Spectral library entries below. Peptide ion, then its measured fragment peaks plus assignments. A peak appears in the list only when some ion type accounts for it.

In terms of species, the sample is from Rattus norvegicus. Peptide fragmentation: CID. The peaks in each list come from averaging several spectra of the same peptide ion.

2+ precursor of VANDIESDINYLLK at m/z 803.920
pk 228.133 113 <int(IN)>
pk 260.200 144 <y2>
pk 285.167 142 <b3>
pk 373.267 171 <y3>
pk 391.200 111 <int(INY)>
pk 400.167 308 <b4>
pk 414.200 136 <int(ANDI)>
pk 485.267 237 <a5>
pk 513.267 243 <b5>
pk 536.333 200 <y4>
pk 642.300 120 <b6>
pk 650.400 236 <y5>
pk 763.467 182 <y6>
pk 878.467 156 <y7>
pk 965.533 434 <y8>
pk 1076.600 124 <y9-H2O>
pk 1094.567 999 <y9>
pk 1207.667 253 <y10>
pk 1322.667 191 <y11>
pk 1436.767 127 <y12>
Est. probability: 99%

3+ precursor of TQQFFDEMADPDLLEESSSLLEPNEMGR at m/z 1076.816
pk 363.167 83 <y3>
pk 505.233 87 <b4>
pk 652.300 120 <b5>
pk 686.267 51 <y6-NH3>
pk 703.333 999 <y6>
pk 767.333 89 <b6>
pk 832.367 619 <y7>
pk 896.367 166 <b7>
pk 945.467 382 <y8>
pk 1027.400 192 <b8>
pk 1058.533 193 <y9>
pk 1098.467 286 <b9>
pk 1145.567 173 <y10>
pk 1213.467 321 <b10>
pk 1319.633 125 <y12>
pk 1448.667 98 <y13>
pk 1538.667 130 <b13>
pk 1559.667 44 <y14-H2O>
pk 1651.767 110 <b14>
Est. probability: 99%